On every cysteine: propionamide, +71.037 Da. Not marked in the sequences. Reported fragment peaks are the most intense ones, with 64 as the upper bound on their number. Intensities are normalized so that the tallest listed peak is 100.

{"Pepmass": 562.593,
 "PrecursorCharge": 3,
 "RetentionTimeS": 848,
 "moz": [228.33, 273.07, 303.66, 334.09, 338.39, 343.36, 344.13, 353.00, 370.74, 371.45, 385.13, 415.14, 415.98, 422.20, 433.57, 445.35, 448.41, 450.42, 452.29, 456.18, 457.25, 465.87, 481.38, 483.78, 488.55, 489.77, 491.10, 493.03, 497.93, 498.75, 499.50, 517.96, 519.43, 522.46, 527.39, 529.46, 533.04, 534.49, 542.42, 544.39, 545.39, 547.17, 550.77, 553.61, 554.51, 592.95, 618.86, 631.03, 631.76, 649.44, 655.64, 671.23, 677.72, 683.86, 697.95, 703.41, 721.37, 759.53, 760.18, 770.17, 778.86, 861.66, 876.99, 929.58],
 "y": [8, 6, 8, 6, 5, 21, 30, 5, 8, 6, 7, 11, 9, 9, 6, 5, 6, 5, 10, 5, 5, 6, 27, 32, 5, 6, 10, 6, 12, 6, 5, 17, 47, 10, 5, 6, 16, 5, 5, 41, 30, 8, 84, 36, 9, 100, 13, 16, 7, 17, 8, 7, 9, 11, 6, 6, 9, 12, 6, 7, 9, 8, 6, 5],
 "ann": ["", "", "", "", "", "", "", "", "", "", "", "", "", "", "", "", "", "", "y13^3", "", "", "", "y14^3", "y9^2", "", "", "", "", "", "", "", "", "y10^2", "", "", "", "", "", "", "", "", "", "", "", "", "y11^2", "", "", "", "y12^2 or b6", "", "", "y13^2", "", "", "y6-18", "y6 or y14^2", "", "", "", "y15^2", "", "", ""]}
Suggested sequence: EDSGIM[Oxidation]AGTSKPDYAK - probable
Calculated monoisotopic mass: 1684.7614 Da
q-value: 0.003
Species: Eubacterium maltosivorans
Precursor neutral mass: 1684.757 Da
Order not shown by the fragments: G4-I5, G8-K16

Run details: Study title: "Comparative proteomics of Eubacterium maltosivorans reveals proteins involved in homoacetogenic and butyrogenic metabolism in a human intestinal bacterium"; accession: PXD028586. Sampled organism(s): Eubacterium maltosivorans. Conditions of this sample: material: cells; time: late exponential phase. Protein digestion was performed with trypsin. Acquired on LTQ Orbitrap with CID. Fragment tolerance: 0.5 m/z.